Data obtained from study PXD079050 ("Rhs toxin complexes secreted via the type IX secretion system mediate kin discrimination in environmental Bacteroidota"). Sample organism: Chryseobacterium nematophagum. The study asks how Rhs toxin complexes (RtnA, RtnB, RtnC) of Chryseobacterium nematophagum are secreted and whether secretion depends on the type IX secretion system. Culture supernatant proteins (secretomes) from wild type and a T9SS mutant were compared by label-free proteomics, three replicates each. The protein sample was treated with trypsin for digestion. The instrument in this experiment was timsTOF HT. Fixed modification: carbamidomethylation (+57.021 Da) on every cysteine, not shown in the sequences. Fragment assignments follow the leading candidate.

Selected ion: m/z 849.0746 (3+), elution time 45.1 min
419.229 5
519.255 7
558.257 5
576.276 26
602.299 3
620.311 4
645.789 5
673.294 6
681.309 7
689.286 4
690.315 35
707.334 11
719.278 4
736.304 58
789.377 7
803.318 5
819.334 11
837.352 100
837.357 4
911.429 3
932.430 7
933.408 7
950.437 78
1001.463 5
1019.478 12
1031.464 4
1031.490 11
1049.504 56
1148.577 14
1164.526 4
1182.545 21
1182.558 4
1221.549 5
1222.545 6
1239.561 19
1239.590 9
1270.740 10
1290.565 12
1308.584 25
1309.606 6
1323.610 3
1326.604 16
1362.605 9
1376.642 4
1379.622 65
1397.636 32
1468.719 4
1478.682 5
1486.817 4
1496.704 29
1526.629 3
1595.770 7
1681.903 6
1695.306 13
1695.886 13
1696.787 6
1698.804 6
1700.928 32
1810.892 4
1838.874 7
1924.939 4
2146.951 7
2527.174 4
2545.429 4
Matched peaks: 519.255 = y5 | 576.276 = y6 +G | 736.304 = y7 +C | 837.352 = y8 +T | 950.437 = y9 +L | 1049.504 = y10 +V | 1148.577 = y11 +V | 1838.874 = y18 | 419.229 = b4 | 620.311 = b6 +SN | 707.334 = b7 +S | 1019.478 = b10 +PTN | 1182.545 = b11 +Y | 1239.561 = b12 +G | 1326.604 = b13 +S | 1397.636 = b14 +A | 1496.704 = b15 +V | 1595.770 = b16 +V | 558.257 = y6-H2O | 719.278 = y7-NH3 | 819.334 = y8-H2O | 932.430 = y9-H2O | 933.408 = y9-NH3 | 1031.490 = y10-H2O | 911.429 = y18-NH3(2+) | 602.299 = b6-H2O | 690.315 = b7-NH3 | 1001.463 = b10-H2O | 1164.526 = b11-H2O | 1221.549 = b12-H2O | 1222.545 = b12-NH3 | 1308.584 = b13-H2O | 1379.622 = b14-H2O | 1478.682 = b15-H2O
First choice: TGLFSNSPTNYGSAVVLTCGSNGNK
How sure: 99%
PTMs: only the fixed ones
Chemical formula: C107H169N31O39S
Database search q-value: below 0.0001
Species: Chryseobacterium nematophagum
Neutral mass: 2544.202 Da
Order not shown by the fragments: T1-F4, S5-N6, P8-N10, S21-K25